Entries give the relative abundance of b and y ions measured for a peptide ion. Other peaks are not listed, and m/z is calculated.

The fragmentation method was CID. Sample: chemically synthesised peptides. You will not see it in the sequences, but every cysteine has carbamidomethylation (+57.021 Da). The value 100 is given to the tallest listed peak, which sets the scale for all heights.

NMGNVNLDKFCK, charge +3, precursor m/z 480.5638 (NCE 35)
147.113|1 [y1+]
154.075|1 [y2++]
246.091|11 [b2+]
291.657|1 [y4++]
303.112|1 [b3+]
307.143|1 [y2+]
349.171|1 [y5++]
417.155|1 [b4+]
454.212|2 [y3+]
462.734|3 [y7++]
493.740|1 [b9++]
512.268|3 [y8++]
516.224|1 [b5+]
567.274|1 [b10++]
569.290|7 [y9++]
582.307|1 [y4+]
597.800|100 [y10++]
630.266|1 [b6+]
647.289|1 [b11++]
663.321|10 [y11++]
697.334|1 [y5+]
743.350|1 [b7+]
810.418|1 [y6+]
858.377|1 [b8+]
924.461|1 [y7+]
1133.541|1 [b10+]

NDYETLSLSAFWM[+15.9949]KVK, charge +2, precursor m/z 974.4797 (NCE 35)
374.276|4 [y3+]
393.140|11 [b3+]
521.312|12 [y4+]
522.183|14 [b4+]
563.310|1 [y9++]
623.231|9 [b5+]
663.368|5 [y11++]
707.391|23 [y5+]
713.892|15 [y12++]
736.315|14 [b6+]
778.413|14 [y13++]
823.347|13 [b7+]
854.459|29 [y6+]
859.945|100 [y14++]
901.427|23 [b15++]
917.458|10 [y15++]
925.496|54 [y7+]
936.431|10 [b8+]
1012.528|78 [y8+]
1023.463|16 [b9+]
1094.500|3 [b10+]
1125.613|32 [y9+]
1212.645|95 [y10+]
1241.568|5 [b11+]
1325.729|25 [y11+]
1426.776|26 [y12+]
1427.648|19 [b12+]
1555.819|7 [y13+]
1574.683|4 [b13+]
1702.778|4 [b14+]
1718.882|1 [y14+]
1801.847|13 [b15+]

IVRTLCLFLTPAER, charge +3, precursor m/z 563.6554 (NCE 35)
175.119|1 [y1+]
185.134|1 [b3++]
188.103|1 [y3++]
213.160|1 [b2+]
236.629|12 [y4++]
287.153|12 [y5++]
292.200|1 [b5++]
304.162|1 [y2+]
343.695|5 [y6++]
369.261|5 [b3+]
372.215|8 [b6++]
375.199|6 [y3+]
417.229|12 [y7++]
428.757|22 [b7++]
470.309|3 [b4+]
472.251|100 [y4+]
502.292|94 [b8++]
553.787|4 [y9++]
558.834|3 [b9++]
573.299|88 [y5+]
583.393|4 [b5+]
609.357|86 [b10++]
610.329|8 [y10++]
657.884|1 [b11++]
660.853|1 [y11++]
686.383|57 [y6+]
693.402|1 [b12++]
738.903|4 [y12++]
743.423|10 [b6+]
757.924|1 [b13++]
788.437|1 [y13++]
833.452|14 [y7+]
856.507|18 [b7+]
946.536|1 [y8+]
1003.576|17 [b8+]
1106.566|1 [y9+]
1116.660|5 [b9+]
1217.708|2 [b10+]
1219.650|1 [y10+]

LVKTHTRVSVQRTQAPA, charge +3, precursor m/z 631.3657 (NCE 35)
187.108|3 [y2+]
213.160|2 [b2+]
258.145|2 [y3+]
290.184|1 [b5++]
341.255|2 [b3+]
386.203|1 [y4+]
386.209|1 [y7++]
418.759|1 [b7++]
435.743|1 [y8++]
442.302|4 [b4+]
468.293|2 [b8++]
479.259|1 [y9++]
487.251|1 [y5+]
511.809|3 [b9++]
579.361|3 [b5+]
606.844|5 [y11++]
625.372|5 [b11++]
643.352|1 [y6+]
657.368|11 [y12++]
680.409|1 [b6+]
703.423|1 [b12++]
725.897|45 [y13++]
753.947|1 [b13++]
771.411|4 [y7+]
776.421|100 [y14++]
817.976|11 [b14++]
836.510|2 [b7+]
840.469|98 [y15++]
853.495|53 [b15++]
870.479|2 [y8+]
890.003|6 [y16++]
935.578|1 [b8+]
957.511|3 [y9+]
1056.580|1 [y10+]
1121.679|1 [b10+]
1249.738|1 [b11+]

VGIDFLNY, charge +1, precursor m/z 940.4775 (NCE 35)
296.124|8 [y2+]
385.208|11 [b4+]
409.208|4 [y3+]
532.277|36 [b5+]
556.277|40 [y4+]
645.361|100 [b6+]
671.304|18 [y5+]
759.404|74 [b7+]
784.388|13 [y6+]
841.409|8 [y7+]

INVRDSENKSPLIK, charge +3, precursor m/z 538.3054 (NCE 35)
187.144|1 [y3++]
228.134|8 [b2+]
242.156|2 [b4++]
260.197|9 [y2+]
279.186|1 [y5++]
299.669|1 [b5++]
327.203|1 [b3+]
343.185|4 [b6++]
343.234|4 [y6++]
373.281|3 [y3+]
400.255|61 [y7++]
407.706|3 [b7++]
464.728|4 [b8++]
464.777|4 [y8++]
470.334|26 [y4+]
483.304|5 [b4+]
508.293|100 [y9++]
528.775|8 [b9++]
557.366|59 [y5+]
565.806|3 [y10++]
572.291|19 [b10++]
598.331|91 [b5+]
620.818|6 [b11++]
643.857|15 [y11++]
677.360|25 [b12++]
685.363|26 [b6+]
685.461|26 [y6+]
693.391|41 [y12++]
733.902|65 [b13++]
750.412|62 [y13++]
799.504|12 [y7+]
814.405|61 [b7+]
928.448|23 [b8+]
928.546|23 [y8+]
1015.578|1 [y9+]
1056.543|6 [b9+]
1130.605|1 [y10+]
1143.575|2 [b10+]
1240.628|1 [b11+]
1286.706|1 [y11+]
1353.712|1 [b12+]

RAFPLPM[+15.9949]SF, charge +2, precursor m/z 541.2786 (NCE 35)
166.086|4 [y1+]
228.146|2 [b2+]
253.118|11 [y2+]
293.179|1 [b5++]
341.705|1 [b6++]
375.214|29 [b3+]
400.154|1 [y3+]
415.223|5 [b7++]
458.739|19 [b8++]
472.267|1 [b4+]
497.206|87 [y4+]
585.351|100 [b5+]
610.291|1 [y5+]
682.404|1 [b6+]
707.343|24 [y6+]
829.439|20 [b7+]
854.412|2 [y7+]
916.471|11 [b8+]
925.449|1 [y8+]

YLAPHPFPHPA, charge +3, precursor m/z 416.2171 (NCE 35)
187.108|100 [y2+]
211.113|3 [y4++]
277.155|13 [b2+]
291.655|1 [b5++]
324.167|1 [y3+]
333.174|8 [y6++]
340.182|3 [b6++]
348.192|2 [b3+]
401.703|20 [y7++]
421.219|1 [y4+]
450.230|8 [y8++]
485.748|66 [y9++]
530.772|5 [b9++]
542.290|13 [y10++]
568.288|1 [y5+]
579.298|1 [b10++]
582.303|2 [b5+]
665.341|1 [y6+]
899.452|1 [y8+]

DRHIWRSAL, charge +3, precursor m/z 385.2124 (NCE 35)
136.571|1 [b2++]
203.139|1 [y2+]
223.640|1 [y4++]
290.171|1 [y3+]
354.682|6 [b5++]
409.194|100 [b3+]
432.733|9 [b6++]
441.751|6 [y7++]
446.272|34 [y4+]
476.249|12 [b7++]
511.768|69 [b8++]
522.278|10 [b4+]
632.352|82 [y5+]
708.358|1 [b5+]
745.436|9 [y6+]
864.459|1 [b6+]
882.494|1 [y7+]
951.491|1 [b7+]

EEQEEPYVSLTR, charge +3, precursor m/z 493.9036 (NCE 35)
175.119|4 [y1+]
195.129|1 [y3++]
238.645|4 [y4++]
259.092|3 [b2+]
276.167|5 [y2+]
288.179|16 [y5++]
387.151|2 [b3+]
389.251|13 [y3+]
418.237|39 [y7++]
476.283|100 [y4+]
482.759|52 [y8++]
516.194|4 [b4+]
547.280|7 [y9++]
575.351|24 [y5+]
611.309|13 [y10++]
645.236|23 [b5+]
675.830|2 [y11++]
738.414|3 [y6+]
742.289|13 [b6+]
835.467|2 [y7+]
905.352|29 [b7+]
964.510|1 [y8+]
1004.421|2 [b8+]
1091.453|1 [b9+]

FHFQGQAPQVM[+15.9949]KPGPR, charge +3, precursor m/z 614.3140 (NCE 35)
175.119|1 [y1+]
272.172|1 [y2+]
277.674|1 [y5++]
285.135|22 [b2+]
309.145|1 [b5++]
329.193|1 [y3+]
351.192|1 [y6++]
373.174|1 [b6++]
400.726|1 [y7++]
408.693|1 [b7++]
426.246|7 [y4+]
432.203|11 [b3+]
464.755|1 [y8++]
513.282|12 [y9++]
548.800|5 [y10++]
554.341|2 [y5+]
560.262|4 [b4+]
570.783|2 [b10++]
617.283|1 [b5+]
641.340|6 [y12++]
644.301|1 [b11++]
701.376|3 [y6+]
705.370|14 [y13++]
708.348|1 [b12++]
745.342|5 [b6+]
756.874|1 [b13++]
778.904|100 [y14++]
785.385|1 [b14++]
800.445|3 [y7+]
816.379|8 [b7+]
847.433|1 [y15++]
913.432|1 [b8+]
928.503|1 [y8+]
1025.556|4 [y9+]
1041.490|1 [b9+]
1096.593|1 [y10+]
1140.558|1 [b10+]
1287.594|1 [b11+]

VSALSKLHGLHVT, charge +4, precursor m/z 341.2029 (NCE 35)
110.071|1 [imm. H]
120.066|2 [y1+]
178.600|1 [y3++]
187.108|1 [b2+]
219.134|1 [y2+]
235.142|1 [y4++]
258.145|1 [b3+]
259.485|1 [y7+++]
263.653|1 [y5++]
279.504|1 [b8+++]
302.184|1 [y8+++]
331.194|1 [y9+++]
332.182|2 [y6++]
350.224|1 [b7++]
356.193|1 [y3+]
371.229|1 [b4+]
381.893|9 [b11+++]
388.724|1 [y7++]
392.568|13 [y11+++]
414.915|17 [b12+++]
418.753|1 [b8++]
421.579|100 [y12+++]
447.264|1 [b9++]
452.772|1 [y8++]
458.261|1 [b5+]
469.277|1 [y4+]
496.288|8 [y9++]
503.806|1 [b10++]
526.298|1 [y5+]
552.830|12 [y10++]
572.335|9 [b11++]
586.356|1 [b6+]
588.348|1 [y11++]
631.864|1 [y12++]
663.357|1 [y6+]
699.440|1 [b7+]
776.441|1 [y7+]
836.499|1 [b8+]
904.536|1 [y8+]
1006.604|1 [b10+]